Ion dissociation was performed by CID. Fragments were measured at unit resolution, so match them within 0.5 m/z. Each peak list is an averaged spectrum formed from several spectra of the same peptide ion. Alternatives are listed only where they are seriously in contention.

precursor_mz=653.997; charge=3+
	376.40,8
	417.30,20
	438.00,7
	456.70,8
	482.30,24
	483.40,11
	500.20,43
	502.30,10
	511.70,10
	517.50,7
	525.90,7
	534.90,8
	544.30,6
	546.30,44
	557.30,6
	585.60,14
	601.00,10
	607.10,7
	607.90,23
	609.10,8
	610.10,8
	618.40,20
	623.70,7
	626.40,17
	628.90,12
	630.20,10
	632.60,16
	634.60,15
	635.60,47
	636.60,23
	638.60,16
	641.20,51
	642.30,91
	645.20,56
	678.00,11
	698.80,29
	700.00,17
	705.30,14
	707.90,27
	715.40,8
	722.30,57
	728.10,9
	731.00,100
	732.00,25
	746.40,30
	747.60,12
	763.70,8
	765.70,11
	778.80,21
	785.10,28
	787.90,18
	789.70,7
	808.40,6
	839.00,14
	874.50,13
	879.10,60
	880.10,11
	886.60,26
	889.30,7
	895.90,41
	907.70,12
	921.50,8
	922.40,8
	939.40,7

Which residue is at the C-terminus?
Residue: lysine (K).

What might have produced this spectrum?
GLNTNPDQVFQTVENVGK - high, 99%

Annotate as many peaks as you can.
417.30: y4, 500.20: b5, 534.90: b10-H2O^2, 546.30: y5, 607.90: b11^2, 645.20: y6, 707.90: b13^2, 731.00: y13^2, 746.40: y7, 747.60: y7+i, 787.90: y14^2, 874.50: y8, 879.10: b16^2, 895.90: y16^2, 907.70: b17^2, 939.40: b9

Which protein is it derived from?
Nuclear membrane organization protein apq12 (apq12, O94353), residues 19 to 36.

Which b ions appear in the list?
b5, b9, b11, b13, b16 and b17.

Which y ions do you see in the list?
y4, y5, y6, y7, y8, y13, y14 and y16.